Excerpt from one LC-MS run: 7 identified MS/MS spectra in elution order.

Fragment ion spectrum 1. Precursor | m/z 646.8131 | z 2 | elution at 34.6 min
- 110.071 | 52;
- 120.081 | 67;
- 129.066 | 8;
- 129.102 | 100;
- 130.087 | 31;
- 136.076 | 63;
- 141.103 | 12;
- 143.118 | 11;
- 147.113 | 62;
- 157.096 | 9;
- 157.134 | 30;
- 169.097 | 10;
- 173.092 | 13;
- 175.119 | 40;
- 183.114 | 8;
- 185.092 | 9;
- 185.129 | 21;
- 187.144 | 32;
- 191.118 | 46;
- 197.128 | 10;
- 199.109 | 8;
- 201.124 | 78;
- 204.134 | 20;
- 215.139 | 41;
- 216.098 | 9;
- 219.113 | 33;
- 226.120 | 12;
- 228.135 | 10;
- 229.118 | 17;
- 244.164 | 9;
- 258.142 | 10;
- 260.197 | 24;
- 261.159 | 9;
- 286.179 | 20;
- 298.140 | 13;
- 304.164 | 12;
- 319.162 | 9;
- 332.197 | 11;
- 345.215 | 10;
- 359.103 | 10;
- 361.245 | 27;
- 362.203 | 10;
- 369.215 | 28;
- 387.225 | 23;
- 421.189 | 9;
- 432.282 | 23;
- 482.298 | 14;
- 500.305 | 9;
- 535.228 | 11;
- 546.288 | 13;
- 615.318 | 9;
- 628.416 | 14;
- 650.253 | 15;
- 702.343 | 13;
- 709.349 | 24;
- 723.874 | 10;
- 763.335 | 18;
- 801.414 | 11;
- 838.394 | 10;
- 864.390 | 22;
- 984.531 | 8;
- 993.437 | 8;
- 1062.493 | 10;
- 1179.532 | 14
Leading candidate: IN[+0.9840]SITIDNC[+57.0215]NK, probability 0.99
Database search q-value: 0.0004
From protein: Cyclase associated actin cytoskeleton regulatory protein 2 (CAP2, A0A5F9CMK0)
Location: 476-486
What each peak is: y1-H2O+ = 129.102, y1-NH3+ = 130.087, y1+ = 147.113, a2+ = 201.124, b2+ = 229.118, y2+ = 261.159, b3-H2O+ = 298.140, y3+ = 421.189, y4+ = 535.228, y5+ = 650.253, y6+ = 763.335, y7+ = 864.390, y10+ = 1179.532

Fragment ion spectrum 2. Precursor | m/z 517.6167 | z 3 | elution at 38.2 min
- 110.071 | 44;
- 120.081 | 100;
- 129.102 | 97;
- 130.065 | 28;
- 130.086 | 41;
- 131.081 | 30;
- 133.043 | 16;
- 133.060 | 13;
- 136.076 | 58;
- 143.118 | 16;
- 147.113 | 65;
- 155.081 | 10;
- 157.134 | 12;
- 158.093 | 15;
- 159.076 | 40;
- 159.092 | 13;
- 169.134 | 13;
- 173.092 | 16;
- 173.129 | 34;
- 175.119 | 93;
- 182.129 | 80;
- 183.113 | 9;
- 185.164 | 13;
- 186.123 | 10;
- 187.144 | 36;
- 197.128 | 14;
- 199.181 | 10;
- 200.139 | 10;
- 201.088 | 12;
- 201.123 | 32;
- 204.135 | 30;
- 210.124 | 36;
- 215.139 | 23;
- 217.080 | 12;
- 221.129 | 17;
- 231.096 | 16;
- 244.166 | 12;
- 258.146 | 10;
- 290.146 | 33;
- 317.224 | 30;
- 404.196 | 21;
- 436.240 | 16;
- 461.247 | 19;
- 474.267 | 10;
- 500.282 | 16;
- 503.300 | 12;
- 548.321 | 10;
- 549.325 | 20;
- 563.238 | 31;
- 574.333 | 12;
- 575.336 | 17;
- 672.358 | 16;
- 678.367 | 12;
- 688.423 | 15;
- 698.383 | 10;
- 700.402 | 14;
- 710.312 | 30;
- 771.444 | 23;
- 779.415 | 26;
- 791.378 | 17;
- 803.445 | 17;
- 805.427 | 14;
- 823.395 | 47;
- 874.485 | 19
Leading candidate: AEKETLVTELSTTK as its M+1 isotope, probability 0.90
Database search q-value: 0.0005
From protein: Early endosome antigen 1 (EEA1, G1SWY6)
Location: 758-771
What each peak is: y1-H2O+ = 129.102, y1-NH3+ = 130.086, y1+ = 147.113, a2+ = 173.092, b2+ = 201.088, y4+ = 436.240, y5+ = 549.325, b6+ = 672.358, y6+ = 678.367, y7+ = 779.415

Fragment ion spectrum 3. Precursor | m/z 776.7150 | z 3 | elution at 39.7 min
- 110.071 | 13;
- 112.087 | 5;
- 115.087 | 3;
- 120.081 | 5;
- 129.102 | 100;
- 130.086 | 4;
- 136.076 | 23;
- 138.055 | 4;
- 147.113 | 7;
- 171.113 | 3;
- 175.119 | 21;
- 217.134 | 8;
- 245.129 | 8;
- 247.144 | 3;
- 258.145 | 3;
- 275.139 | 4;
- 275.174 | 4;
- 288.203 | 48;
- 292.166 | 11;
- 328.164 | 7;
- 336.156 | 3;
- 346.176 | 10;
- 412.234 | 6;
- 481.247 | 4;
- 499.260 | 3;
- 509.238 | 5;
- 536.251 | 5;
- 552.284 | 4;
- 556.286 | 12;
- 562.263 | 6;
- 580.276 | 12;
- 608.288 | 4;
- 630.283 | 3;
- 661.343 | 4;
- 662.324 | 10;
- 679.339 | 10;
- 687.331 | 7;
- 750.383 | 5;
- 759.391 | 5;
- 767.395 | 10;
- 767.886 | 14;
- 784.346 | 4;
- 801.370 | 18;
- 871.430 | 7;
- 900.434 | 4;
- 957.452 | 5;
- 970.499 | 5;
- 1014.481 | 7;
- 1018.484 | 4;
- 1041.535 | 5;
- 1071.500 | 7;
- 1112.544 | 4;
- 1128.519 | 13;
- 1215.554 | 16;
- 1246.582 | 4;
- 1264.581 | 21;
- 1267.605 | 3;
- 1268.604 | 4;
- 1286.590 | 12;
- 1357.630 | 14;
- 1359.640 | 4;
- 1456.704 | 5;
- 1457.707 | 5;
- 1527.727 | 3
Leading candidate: YKPFTYAVAASGGGGVNMGSHQK as its M+1 isotope, probability 0.99
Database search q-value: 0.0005
From protein: Adducin 3 (ADD3, U3KMQ6)
Location: 340-362
What each peak is: imm H = 110.071, imm F = 120.081, y1-H2O+ = 129.102, y1-NH3+ = 130.086, imm Y = 136.076, y1+ = 147.113, int AV = 171.113, int PF-CO = 217.134, int PF = 245.129, y2-NH3+ = 258.145, b2-NH3+ = 275.139, y2+ = 275.174, b2+ = 292.166, int GGVN = 328.164, int TYA = 336.156, int PFT = 346.176, y3+ = 412.234, y4-H2O+ = 481.247, y4+ = 499.260, int PFTY = 509.238, y11++ = 536.251, y5+ = 556.286, int PFTYA = 580.276, y13++ = 608.288, y6+ = 687.331, y7-NH3+ = 784.346, y7+ = 801.370, b7+ = 871.430, y8+ = 900.434, y9+ = 957.452, b8+ = 970.499, y10+ = 1014.481, y21++ = 1018.484, b9+ = 1041.535, y11+ = 1071.500, y12+ = 1128.519, y13+ = 1215.554, y14-H2O+ = 1268.604, y14+ = 1286.590, y15+ = 1357.630, y16+ = 1456.704, y16+ isotope = 1457.707, y17+ = 1527.727

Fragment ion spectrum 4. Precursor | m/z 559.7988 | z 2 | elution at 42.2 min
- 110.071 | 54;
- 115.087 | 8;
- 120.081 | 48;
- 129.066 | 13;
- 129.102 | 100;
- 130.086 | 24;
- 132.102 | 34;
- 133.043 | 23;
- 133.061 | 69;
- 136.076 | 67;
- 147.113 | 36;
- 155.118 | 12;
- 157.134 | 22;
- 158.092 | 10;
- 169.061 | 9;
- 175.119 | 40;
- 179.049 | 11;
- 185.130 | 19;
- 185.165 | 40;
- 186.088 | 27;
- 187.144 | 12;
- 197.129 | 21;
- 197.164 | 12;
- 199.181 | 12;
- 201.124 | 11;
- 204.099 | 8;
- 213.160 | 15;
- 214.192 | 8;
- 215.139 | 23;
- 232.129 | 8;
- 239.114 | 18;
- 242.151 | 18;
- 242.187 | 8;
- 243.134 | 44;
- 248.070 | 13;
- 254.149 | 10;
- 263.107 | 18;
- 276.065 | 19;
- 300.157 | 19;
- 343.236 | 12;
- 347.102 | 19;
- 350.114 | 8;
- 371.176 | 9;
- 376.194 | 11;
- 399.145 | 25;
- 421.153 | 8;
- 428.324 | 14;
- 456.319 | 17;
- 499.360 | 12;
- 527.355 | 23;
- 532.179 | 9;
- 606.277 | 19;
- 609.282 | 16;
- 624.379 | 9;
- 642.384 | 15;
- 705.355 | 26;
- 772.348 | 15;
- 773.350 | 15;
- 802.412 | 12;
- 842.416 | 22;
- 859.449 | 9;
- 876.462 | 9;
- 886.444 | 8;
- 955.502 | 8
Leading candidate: KITIAN[+0.9840]C[+57.0215]GQL, probability 0.99
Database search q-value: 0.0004
What each peak is: y1+ = 132.102, imm C(cam) = 133.043, a2+ = 214.192, y2-H2O+ = 242.151, b2+ = 242.187, y2-NH3+ = 243.134, y3-NH3+ = 300.157, b3+ = 343.236, a4+ = 428.324, b4+ = 456.319, a5+ = 499.360, b5+ = 527.355, b6-H2O+ = 624.379, b6+ = 642.384, b7+ = 802.412, b8-NH3+ = 842.416

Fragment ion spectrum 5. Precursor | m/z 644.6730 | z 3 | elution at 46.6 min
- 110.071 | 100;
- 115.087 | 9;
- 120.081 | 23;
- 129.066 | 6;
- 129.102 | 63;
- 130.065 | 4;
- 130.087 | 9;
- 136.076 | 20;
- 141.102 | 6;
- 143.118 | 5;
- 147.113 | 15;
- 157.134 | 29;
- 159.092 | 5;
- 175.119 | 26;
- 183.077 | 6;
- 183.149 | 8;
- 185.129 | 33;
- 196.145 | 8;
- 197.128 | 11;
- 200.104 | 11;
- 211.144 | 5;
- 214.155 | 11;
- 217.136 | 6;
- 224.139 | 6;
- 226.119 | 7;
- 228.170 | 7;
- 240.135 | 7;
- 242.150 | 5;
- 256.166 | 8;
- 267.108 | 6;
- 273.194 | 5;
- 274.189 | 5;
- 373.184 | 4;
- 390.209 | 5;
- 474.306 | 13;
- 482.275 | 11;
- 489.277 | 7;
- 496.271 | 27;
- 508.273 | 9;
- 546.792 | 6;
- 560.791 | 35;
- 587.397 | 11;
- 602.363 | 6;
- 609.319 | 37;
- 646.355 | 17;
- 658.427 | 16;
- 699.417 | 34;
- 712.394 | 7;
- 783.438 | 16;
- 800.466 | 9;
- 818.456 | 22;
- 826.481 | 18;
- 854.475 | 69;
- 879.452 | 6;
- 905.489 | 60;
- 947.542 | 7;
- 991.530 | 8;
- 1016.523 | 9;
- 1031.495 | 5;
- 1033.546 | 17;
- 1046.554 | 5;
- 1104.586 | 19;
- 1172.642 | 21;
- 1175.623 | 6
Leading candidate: QLMEEKPQFTPLVSQR as its M+1 isotope, probability 0.99
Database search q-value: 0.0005
From protein: Spectrin beta chain (SPTB, G1SD01)
Location: 1292-1307
What each peak is: imm F = 120.081, y1+ = 175.119, a2+ = 214.155, b2-H2O+ = 224.139, b2+ = 242.150, b3+ = 373.184, y3+ = 390.209, y4+ = 489.277, y5+ = 602.363, y6+ = 699.417, y7-NH3+ = 783.438, y7+ = 800.466, y8+ = 947.542, y10+ = 1172.642

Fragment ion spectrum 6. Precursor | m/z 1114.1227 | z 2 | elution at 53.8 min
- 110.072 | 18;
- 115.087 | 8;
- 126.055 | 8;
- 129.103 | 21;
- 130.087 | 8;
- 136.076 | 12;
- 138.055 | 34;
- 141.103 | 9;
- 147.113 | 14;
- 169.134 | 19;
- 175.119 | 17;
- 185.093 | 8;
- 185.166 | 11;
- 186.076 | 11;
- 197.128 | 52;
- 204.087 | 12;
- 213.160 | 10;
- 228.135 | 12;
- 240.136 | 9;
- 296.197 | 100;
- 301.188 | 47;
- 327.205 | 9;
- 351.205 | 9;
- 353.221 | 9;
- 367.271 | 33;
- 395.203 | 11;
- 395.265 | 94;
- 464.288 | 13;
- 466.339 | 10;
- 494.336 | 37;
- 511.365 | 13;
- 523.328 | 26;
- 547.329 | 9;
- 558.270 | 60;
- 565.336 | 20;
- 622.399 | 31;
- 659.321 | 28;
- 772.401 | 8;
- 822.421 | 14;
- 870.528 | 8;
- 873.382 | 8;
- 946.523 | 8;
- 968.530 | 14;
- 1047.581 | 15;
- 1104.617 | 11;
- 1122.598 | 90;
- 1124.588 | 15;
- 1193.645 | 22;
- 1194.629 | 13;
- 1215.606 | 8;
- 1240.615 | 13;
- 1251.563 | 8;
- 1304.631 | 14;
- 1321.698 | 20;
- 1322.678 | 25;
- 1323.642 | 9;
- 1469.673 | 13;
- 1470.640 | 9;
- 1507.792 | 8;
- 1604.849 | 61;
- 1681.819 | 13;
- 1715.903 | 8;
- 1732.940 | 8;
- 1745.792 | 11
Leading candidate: VPVVVQPSVGAAPGPVITPC[+57.0215]PGK as its M+1 isotope, probability 0.99
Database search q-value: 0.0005
From protein: Alpha-2-HS-glycoprotein (AHSG, P80191)
Location: 332-354
What each peak is: y1-H2O+ = 129.103, y1-NH3+ = 130.087, y1+ = 147.113, a2+ = 169.134, int PS = 185.093, int VI-CO = 185.166, b2+ = 197.128, int VI = 213.160, int VQ = 228.135, int AAP = 240.136, b3+ = 296.197, y3+ = 301.188, int VVQ = 327.205, int PGPV = 351.205, a4+ = 367.271, b4+ = 395.265, int PGPVI = 464.288, a5+ = 466.339, b5+ = 494.336, int PVVVQ = 523.328, y5+ = 558.270, int PGPVIT = 565.336, b6+ = 622.399, y6+ = 659.321, y7+ = 772.401, y9+ = 968.530, parent-H2O++ = 1104.617, y11+ = 1122.598, y12+ = 1193.645, y14+ = 1321.698, y16+ = 1507.792, y17+ = 1604.849, y18-NH3+ = 1715.903

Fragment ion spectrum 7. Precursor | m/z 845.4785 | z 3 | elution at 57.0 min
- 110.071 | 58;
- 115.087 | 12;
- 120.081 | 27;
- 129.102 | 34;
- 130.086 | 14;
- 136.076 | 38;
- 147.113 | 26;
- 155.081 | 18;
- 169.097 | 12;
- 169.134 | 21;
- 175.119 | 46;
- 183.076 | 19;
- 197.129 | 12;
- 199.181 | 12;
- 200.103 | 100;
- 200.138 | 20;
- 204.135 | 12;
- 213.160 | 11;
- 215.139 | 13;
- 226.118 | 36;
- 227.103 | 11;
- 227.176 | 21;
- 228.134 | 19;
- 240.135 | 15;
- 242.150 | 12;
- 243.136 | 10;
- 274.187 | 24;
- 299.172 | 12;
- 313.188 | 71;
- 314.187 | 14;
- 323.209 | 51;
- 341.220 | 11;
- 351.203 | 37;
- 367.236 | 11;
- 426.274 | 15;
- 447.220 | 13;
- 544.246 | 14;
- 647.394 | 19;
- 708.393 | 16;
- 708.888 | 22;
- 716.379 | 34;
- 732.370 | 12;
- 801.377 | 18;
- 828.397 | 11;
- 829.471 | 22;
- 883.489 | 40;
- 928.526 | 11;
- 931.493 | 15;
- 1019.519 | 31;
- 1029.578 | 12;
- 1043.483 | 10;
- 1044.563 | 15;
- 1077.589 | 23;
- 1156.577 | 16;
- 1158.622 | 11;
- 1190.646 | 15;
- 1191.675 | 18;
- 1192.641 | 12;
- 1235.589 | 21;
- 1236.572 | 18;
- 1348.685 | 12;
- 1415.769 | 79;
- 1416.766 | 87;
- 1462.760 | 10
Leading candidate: AQLLVVGSPGPVPQLEVSDHHLLK as its M+1 isotope, probability 0.90
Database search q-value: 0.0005
From protein: Neural cell adhesion molecule L1 (L1CAM, G1TR57)
Location: 604-627
What each peak is: imm H = 110.071, y1-H2O+ = 129.102, y1-NH3+ = 130.086, y1+ = 147.113, b2-NH3+ = 183.076, b2+ = 200.103, b3+ = 313.188, int PGPV = 351.203, b4+ = 426.274, y5+ = 647.394, y12++ = 708.393, y12++ isotope = 708.888, y16++ = 883.489, y8-NH3+ = 931.493, y9+ = 1077.589, y10+ = 1190.646, y12+ = 1415.769, y12+ isotope = 1416.766

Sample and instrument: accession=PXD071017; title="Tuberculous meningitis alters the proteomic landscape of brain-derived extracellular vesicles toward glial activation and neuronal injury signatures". The sample material stems from Oryctolagus cuniculus. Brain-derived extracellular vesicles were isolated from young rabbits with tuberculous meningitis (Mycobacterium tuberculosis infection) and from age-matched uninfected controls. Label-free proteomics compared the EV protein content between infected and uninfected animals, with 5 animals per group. Conditions of this sample: material: brain-derived extracellular vesicles. For digestion, trypsin was used. The spectra were recorded on Orbitrap Exploris 240.